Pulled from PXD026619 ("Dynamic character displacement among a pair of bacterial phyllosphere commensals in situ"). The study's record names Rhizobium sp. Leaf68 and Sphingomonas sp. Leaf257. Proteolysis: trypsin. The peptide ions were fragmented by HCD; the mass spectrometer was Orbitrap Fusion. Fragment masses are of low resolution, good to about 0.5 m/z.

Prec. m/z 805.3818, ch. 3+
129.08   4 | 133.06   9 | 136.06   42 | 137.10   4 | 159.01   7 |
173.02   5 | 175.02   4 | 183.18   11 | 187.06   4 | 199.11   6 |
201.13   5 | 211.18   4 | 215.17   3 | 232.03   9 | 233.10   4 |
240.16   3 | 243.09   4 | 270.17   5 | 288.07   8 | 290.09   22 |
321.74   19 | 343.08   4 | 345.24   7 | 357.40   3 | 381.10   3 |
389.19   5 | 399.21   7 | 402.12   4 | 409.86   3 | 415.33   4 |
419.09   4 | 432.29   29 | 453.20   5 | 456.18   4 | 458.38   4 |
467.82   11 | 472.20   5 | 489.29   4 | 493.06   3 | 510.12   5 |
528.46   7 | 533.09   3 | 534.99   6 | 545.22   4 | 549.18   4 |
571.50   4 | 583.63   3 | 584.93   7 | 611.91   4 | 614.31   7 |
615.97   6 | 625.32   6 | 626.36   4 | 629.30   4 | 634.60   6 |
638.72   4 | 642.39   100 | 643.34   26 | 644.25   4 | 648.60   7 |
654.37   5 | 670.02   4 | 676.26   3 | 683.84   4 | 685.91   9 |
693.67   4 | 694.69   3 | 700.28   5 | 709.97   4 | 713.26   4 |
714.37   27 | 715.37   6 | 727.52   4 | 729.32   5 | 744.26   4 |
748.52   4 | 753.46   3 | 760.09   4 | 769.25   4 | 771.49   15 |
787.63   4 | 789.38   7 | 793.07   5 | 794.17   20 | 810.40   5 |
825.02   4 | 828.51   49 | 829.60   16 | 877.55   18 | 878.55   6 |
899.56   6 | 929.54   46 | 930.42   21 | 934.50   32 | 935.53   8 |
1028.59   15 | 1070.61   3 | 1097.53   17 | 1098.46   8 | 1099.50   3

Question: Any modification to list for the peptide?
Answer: Affirmative: carbamidomethylation on C10.

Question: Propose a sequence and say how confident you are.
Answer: RIEEGEYGYC[+57.0215]EVTGEPISLGR (very high, 99%)

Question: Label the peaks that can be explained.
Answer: 136.06: Imm-Y, 215.17: y2-NH3, 232.03: y2, 270.17: b2, 321.74: y6^2, 345.24: y3, 399.21: b3, 432.29: y4, 467.82: b8^2, 629.30: b10^2, 642.39: y6, 643.34: y6 iso1, 714.37: b6, 715.37: b6 iso1, 753.46: y7-H2O, 771.49: y7, 794.17: b13^2, 828.51: y8, 829.60: y8 iso1, 877.55: b7, 878.55: b7 iso1, 929.54: y9, 930.42: y9 iso1, 934.50: b8, 1028.59: y10, 1097.53: b9, 1098.46: b9 iso1

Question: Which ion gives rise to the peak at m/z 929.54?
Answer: The ion y9 accounts for m/z 929.54: the last 9 residues (TGEPISLGR), charge 1+.

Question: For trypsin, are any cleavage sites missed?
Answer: Missed sites: 1, after R1.

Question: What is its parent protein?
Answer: RNA polymerase-binding transcription factor DksA (dksA, A0ABU5LP06, Sphingomonas sanguinis), residues 106 to 126.